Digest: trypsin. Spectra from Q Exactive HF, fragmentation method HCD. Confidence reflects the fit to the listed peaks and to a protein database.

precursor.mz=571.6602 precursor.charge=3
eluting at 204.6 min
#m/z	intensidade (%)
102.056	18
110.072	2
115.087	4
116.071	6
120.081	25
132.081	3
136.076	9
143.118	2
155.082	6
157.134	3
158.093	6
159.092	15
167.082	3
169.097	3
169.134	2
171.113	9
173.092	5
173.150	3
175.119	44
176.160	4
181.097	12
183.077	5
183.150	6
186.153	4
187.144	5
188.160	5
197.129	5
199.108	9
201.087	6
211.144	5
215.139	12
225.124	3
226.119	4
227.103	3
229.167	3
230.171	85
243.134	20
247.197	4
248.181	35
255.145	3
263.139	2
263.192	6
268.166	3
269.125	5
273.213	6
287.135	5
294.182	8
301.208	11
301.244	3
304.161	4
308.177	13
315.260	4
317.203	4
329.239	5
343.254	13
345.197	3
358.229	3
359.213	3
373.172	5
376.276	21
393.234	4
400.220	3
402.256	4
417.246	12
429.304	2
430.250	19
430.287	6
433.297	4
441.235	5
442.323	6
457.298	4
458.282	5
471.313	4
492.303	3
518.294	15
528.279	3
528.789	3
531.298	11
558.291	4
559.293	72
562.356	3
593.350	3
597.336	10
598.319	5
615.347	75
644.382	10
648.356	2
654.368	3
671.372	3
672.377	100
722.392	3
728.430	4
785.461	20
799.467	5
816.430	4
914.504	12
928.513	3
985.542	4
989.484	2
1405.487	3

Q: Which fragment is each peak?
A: imm E 102.06, y1-NH3 158.09, internal PT-CO 171.11, internal EA-CO 173.09, y1 175.12, internal PT-H2O 181.10, internal EA-H2O 183.08, internal LP-CO 183.15, internal TL-CO 187.14, internal TL-H2O 197.13, internal PT 199.11, internal EA 201.09, internal LP 211.14, internal TL 215.14, internal EL-H2O 225.12, tag ion 230.17, internal EL 243.13, a1 273.21, y2-NH3 287.14, b1 301.21, y2 304.16, y5++ 308.18, y3-NH3 400.22, a2 402.26, y3 417.25, b2 430.25, internal PTLE 441.24, y4 518.29, a3 531.30, b3 559.29, y5-H2O 597.34, y5-NH3 598.32, y5 615.35, a4 644.38, b4-H2O 654.37, b4 672.38, y6 728.43, b5 785.46, y7 799.47, b6 914.50, y8 928.51, b7 985.54

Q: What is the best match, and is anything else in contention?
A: (+229.16)-AEELIEALPTLER (firm)

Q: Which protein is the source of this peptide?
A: Acetoacetyl-CoA synthetase (EMIHUDRAFT_465551, R1BH44), residues 253 to 265 (not unique: other genes encoding it, 1).

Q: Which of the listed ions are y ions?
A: y1, y2, y3, y4, y5, y6, y7 and y8.